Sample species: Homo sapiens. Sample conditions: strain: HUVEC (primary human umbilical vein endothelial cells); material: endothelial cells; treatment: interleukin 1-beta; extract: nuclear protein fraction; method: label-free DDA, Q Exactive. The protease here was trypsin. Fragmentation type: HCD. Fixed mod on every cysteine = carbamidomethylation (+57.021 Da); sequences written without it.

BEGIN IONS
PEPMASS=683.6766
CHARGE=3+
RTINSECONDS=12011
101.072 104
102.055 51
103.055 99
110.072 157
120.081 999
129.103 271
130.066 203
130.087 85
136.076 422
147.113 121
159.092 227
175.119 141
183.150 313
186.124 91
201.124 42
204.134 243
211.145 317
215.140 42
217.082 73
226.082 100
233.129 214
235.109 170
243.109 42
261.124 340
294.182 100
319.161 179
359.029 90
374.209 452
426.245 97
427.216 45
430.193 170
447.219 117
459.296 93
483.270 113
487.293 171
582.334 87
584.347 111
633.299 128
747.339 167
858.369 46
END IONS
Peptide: IPYLPITN[Deamidated]FNQNWQDGK
Certainty: long shot
Alternative assignments: IPYLPITNFNQNWQDGK selected as M+1 (long shot); IPYLPITNFN[Deamidated]QNWQDGK (long shot); IPYLPITNFNQ[Deamidated]NWQDGK (long shot)
Species: Homo sapiens
Precursor neutral mass: 2048.008 Da
Assignments (first sequence): 120.081 is immonium F, 374.209 is b3, 136.076 is immonium Y, 261.124 is PY internal, 211.145 is b2, 183.150 is a2, 129.103 is y1-H2O, 204.134 is y2, 159.092 is immonium W, 233.129 is PY-CO internal, 319.161 is y3, 487.293 is b4, 430.193 is y4-NH3, 747.339 is y6, 633.299 is y5, 147.113 is y1, 447.219 is y4, 584.347 is b5, 101.072 is immonium Q, 459.296 is a4, 186.124 is y2-H2O, 130.087 is y1-NH3, 217.082 is TN[Deamidated] internal, 858.369 is y7-NH3, 427.216 is PITN[Deamidated] internal, 243.109 is NQ internal, 215.140 is IT internal